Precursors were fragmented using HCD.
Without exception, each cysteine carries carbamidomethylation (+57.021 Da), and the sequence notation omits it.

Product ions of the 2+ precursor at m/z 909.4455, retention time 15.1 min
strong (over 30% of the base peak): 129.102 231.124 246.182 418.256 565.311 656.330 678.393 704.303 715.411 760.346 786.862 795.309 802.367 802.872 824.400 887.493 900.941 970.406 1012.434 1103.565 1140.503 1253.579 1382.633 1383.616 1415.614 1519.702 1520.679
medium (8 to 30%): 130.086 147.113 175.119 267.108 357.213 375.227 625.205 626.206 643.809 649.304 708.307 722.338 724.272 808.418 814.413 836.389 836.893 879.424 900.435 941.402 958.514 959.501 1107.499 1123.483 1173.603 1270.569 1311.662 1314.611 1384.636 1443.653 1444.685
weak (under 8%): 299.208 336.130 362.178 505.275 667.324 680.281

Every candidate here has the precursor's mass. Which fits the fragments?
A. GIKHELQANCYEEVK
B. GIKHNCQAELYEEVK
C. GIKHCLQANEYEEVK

Candidate A. How many b and y ions does each candidate match? 20 for A, 14 for B and 14 for C.

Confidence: confident
Identified fragments: 129.102: y1-H2O | 130.086: y1-NH3 | 147.113: y1 | 246.182: y2 | 267.108: internal HE | 299.208: b3 | 357.213: y3-H2O | 375.227: y3 | 418.256: b4-H2O | 565.311: b5 | 649.304: b11-NH3 2+ | 667.324: y5 | 678.393: b6 | 722.338: b12 2+ | 760.346: y12 2+ | 786.862: b13 2+ | 824.400: y13 2+ | 836.389: b14 2+ | 836.893: b14 2+ iso1 | 900.435: p-H2O 2+ | 900.941: p-NH3 2+ | 941.402: y7 | 1012.434: y8 | 1123.483: y9-NH3 | 1140.503: y9 | 1253.579: y10 | 1314.611: b11 | 1382.633: y11 | 1443.653: b12 | 1519.702: y12